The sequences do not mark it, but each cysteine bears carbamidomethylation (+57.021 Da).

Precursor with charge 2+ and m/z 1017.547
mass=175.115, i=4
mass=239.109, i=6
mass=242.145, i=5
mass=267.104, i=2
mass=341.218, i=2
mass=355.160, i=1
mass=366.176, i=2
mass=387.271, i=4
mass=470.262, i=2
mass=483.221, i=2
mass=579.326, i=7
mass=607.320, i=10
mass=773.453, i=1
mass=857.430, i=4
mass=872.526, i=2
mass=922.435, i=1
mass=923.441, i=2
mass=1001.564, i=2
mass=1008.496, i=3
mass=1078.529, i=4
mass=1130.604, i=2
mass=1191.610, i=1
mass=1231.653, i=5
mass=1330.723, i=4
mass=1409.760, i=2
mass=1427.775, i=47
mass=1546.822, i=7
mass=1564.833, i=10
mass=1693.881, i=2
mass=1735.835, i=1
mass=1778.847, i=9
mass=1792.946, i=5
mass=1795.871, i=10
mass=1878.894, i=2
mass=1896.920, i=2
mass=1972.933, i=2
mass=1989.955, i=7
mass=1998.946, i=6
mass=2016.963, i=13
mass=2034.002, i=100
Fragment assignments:
341.218  b3
366.176  int(VEH)
387.271  y3
470.262  b4
579.326  a5
607.320  b5
773.453  y7
872.526  y8
1001.564  y9
1130.604  y10
1231.653  y11
1330.723  y12
1409.760  y13-H2O
1427.775  y13
1546.822  y14-H2O
1564.833  y14
1693.881  y15
1792.946  y16
Suggested sequence: LQVEHPVTEEVTGLDLVR, 99%
Modifications: none; Chemical formula: C89H148N24O30; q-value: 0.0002; Protein match: biotin carboxylase (accC, A0ABY3YZE2); Location: 292-309; Measured neutral mass: 2033.079 Da; Order not shown by the fragments: L1-Q2, T12-D15, L16-R18

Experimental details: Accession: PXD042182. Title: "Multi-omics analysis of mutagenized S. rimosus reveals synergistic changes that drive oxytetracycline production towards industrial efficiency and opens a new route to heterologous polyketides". The sample analysed here came from Streptomyces rimosus subsp. rimosus. Recorded for this sample: material: cells. The protease used was trypsin. Acquisition was done on Q Exactive HF. These are deconvoluted peaks, so an ion of higher charge, the precursor included, can appear at its 1+ m/z.